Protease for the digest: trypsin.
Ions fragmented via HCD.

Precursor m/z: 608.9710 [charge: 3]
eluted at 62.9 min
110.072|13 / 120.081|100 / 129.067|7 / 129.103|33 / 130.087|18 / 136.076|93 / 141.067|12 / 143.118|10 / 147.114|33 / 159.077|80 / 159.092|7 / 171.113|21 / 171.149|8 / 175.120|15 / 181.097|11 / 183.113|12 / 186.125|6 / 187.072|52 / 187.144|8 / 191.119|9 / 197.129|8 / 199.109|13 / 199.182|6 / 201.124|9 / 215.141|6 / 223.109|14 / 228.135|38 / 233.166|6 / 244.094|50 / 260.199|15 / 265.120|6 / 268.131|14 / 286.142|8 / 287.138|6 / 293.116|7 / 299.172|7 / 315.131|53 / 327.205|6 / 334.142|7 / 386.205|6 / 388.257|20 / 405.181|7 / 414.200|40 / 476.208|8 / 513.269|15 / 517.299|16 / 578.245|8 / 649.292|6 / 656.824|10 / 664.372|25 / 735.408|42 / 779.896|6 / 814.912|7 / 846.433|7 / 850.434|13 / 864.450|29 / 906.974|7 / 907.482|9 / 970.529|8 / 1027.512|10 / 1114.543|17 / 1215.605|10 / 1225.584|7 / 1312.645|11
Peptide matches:
1) DAGAVVPTSYEAFEGAIK	0.99
Modified residues: none
Formula: C82H125N19O28
Calculated monoisotopic mass: 1823.8941 Da
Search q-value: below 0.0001
Order not shown by the fragments: D1-A2, G15-A16
Peak assignments: 120.081 imm F; 129.067 int AG; 129.103 y_1-H2O; 130.087 y_1-NH3; 136.076 imm Y; 143.118 int AV-CO; 147.114 y_1; 159.077 a_2; 171.113 int AV; 181.097 int PT-H2O; 187.072 b_2; 197.129 int VP; 199.109 int PT; 228.135 int GAV; 244.094 b_3; 260.199 y_2; 265.120 int YE-CO; 268.131 int PTS-H2O; 286.142 int PTS; 287.138 a_4; 293.116 int YE; 299.172 int AGAV; 315.131 b_4; 327.205 int GAVV; 334.142 int FEG; 386.205 a_5; 388.257 y_4; 405.181 int AFEG; 414.200 b_5; 513.269 b_6; 517.299 y_5; 578.245 int PTSYE; 656.824 y_12 2+; 664.372 y_6; 735.408 y_7; 846.433 y_8-H2O; 864.450 y_8; 1027.512 y_9; 1114.543 y_10; 1215.605 y_11; 1312.645 y_12